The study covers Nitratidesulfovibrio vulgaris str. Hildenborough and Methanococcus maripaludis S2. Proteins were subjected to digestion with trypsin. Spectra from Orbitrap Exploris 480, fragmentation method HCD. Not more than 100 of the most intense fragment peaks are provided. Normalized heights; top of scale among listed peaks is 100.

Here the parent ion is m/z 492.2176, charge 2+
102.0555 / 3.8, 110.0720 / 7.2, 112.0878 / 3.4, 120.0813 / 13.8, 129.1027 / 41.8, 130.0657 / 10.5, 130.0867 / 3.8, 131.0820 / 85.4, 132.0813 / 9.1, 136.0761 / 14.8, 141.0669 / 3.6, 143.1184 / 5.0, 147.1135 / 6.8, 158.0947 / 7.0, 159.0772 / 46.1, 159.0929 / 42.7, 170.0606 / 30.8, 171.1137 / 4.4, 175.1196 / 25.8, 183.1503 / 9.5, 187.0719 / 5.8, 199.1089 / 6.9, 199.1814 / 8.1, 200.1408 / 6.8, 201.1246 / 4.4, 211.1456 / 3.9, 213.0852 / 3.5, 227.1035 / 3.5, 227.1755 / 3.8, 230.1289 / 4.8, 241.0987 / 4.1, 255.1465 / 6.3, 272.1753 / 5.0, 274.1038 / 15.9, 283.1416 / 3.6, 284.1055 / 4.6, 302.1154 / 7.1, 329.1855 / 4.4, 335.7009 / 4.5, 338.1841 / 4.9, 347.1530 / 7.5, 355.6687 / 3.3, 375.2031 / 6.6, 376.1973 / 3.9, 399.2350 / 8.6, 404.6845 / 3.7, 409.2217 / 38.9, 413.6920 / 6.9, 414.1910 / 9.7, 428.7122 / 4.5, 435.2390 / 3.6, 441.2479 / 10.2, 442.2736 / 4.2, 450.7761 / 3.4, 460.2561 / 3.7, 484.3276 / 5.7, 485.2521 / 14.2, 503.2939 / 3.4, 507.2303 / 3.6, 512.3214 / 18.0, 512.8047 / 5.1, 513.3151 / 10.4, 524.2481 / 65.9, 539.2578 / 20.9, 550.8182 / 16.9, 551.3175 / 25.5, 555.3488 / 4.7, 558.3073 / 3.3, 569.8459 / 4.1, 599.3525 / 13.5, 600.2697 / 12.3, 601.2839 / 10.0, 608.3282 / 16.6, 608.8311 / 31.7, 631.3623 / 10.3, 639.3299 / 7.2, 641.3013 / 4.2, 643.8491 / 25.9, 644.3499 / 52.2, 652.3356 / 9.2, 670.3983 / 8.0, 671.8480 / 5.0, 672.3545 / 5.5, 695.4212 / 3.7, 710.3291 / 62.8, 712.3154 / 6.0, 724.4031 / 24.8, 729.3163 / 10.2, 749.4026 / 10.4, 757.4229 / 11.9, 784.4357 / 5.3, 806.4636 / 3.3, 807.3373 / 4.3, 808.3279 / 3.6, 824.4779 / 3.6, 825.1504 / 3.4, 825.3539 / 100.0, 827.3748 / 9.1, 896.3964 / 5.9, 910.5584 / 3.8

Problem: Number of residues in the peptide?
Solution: It has 8 residues.

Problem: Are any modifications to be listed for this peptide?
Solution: No modifications to list.

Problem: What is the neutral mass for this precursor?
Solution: Using (m/z − 1.00728) × 2, the mass is 982.421 Da.

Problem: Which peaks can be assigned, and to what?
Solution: 112.0878 imm. R-NH3 | 120.0813 imm. F | 131.0820 a2 | 141.0669 b2-H2O | 158.0947 y1-NH3 | 159.0772 b2 | 159.0929 imm. W | 175.1196 y1 | 187.0719 internal AD | 274.1038 b3 | 302.1154 internal DW | 347.1530 y5-NH3++ | 355.6687 y5++ | 409.2217 y3 | 524.2481 y4 | 710.3291 y5 | 808.3279 y6-NH3 | 825.3539 y6 | 896.3964 y7

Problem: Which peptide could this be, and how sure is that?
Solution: SADWDSFR [0.99]
Further peaks fit a co-eluting peptide: REILPDPLYNSR (3+), giving 376.1973 y3 | 399.2350 b3 | 512.3214 b4 | 539.2578 y4 | 724.4031 b6 | 749.4026 y6